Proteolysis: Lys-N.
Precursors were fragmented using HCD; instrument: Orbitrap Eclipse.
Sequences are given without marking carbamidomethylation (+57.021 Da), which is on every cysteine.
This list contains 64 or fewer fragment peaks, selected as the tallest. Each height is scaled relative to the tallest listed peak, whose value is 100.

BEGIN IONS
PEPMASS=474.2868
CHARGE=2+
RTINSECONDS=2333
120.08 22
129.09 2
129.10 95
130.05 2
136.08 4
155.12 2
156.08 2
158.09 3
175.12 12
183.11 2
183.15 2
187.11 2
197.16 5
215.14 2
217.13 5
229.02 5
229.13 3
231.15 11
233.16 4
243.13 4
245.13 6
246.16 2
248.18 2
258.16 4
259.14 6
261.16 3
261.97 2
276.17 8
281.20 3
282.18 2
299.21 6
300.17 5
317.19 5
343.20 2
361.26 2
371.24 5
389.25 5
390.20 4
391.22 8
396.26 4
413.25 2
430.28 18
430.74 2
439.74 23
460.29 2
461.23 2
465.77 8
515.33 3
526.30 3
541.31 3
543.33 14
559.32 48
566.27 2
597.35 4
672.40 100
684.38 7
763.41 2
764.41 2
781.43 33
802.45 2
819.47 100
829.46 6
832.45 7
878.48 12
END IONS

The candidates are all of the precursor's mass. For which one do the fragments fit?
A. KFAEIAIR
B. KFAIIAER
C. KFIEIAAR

C (KFIEIAAR).

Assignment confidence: 99%
Labelled peaks:
120.08,imm. F
158.09,y1-NH3
175.12,y1
215.14,int. IE-CO
229.13,y2-NH3
233.16,int. FI-CO
243.13,int. IE
246.16,y2
248.18,a2
258.16,b2-H2O
259.14,b2-NH3
261.16,int. FI
276.17,b2
300.17,y3-NH3
317.19,y3
343.20,b6-NH3++
361.26,a3
371.24,b3-H2O
389.25,b3
390.20,int. FIE
413.25,y4-NH3
430.28,y4
465.77,p-NH3++
541.31,y5-H2O
559.32,y5
672.40,y6
802.45,y7-NH3
819.47,y7
Likely interfering peptide: KAVPFPPSHRLTA, charge 3, m/z 474.27; its peaks: b3 299.21, b4 396.26, y4 460.29, b5 543.33, y5 597.35, y6 684.38, y7 781.43, y8 878.48